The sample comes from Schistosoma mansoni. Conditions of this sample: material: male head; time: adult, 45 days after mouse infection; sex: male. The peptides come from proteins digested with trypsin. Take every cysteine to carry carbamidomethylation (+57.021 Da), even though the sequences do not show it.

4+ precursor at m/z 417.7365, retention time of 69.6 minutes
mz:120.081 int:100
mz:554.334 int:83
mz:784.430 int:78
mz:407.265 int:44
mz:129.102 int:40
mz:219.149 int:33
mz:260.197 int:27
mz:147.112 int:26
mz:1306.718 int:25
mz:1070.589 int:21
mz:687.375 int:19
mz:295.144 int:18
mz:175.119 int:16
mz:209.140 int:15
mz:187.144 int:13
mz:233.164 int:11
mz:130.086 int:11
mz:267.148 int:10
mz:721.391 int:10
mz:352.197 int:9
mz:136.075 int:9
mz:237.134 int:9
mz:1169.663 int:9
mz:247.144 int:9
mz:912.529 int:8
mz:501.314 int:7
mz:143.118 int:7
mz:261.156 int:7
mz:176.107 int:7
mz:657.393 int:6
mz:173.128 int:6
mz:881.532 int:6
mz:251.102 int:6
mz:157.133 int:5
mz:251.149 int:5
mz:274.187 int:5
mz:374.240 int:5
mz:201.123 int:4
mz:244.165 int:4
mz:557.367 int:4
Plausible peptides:
* FTIHVGTKPGENIVR [very strong]
Formula: C75H122N22O21; Calculated mass: 1666.9155 Da; Intensity explained: 40%; Bond coverage: 9 of 14; Organism: Schistosoma mansoni; Measured neutral mass: 1666.917 Da; Order not shown by the fragments: F1-I3, G6-T7, G10-E11, N12-I13
Fragment assignments:
mz:120.081 int:100 immonium F
mz:554.334 int:83 ?
mz:784.430 int:78 y7
mz:407.265 int:44 ?
mz:129.102 int:40 ?
mz:219.149 int:33 ?
mz:260.197 int:27 ?
mz:147.112 int:26 ?
mz:1306.718 int:25 y12
mz:1070.589 int:21 y10
mz:687.375 int:19 y6
mz:295.144 int:18 ?
mz:175.119 int:16 y1
mz:209.140 int:15 ?
mz:187.144 int:13 ?
mz:233.164 int:11 ?
mz:130.086 int:11 ?
mz:267.148 int:10 ?
mz:721.391 int:10 ?
mz:352.197 int:9 internal TIH
mz:136.075 int:9 ?
mz:237.134 int:9 ?
mz:1169.663 int:9 y11
mz:247.144 int:9 ?
mz:912.529 int:8 y8
mz:501.314 int:7 y4
mz:143.118 int:7 ?
mz:261.156 int:7 ?
mz:176.107 int:7 ?
mz:657.393 int:6 ?
mz:173.128 int:6 ?
mz:881.532 int:6 ?
mz:251.102 int:6 ?
mz:157.133 int:5 ?
mz:251.149 int:5 ?
mz:274.187 int:5 y2
mz:374.240 int:5 ?
mz:201.123 int:4 ?
mz:244.165 int:4 ?
mz:557.367 int:4 ?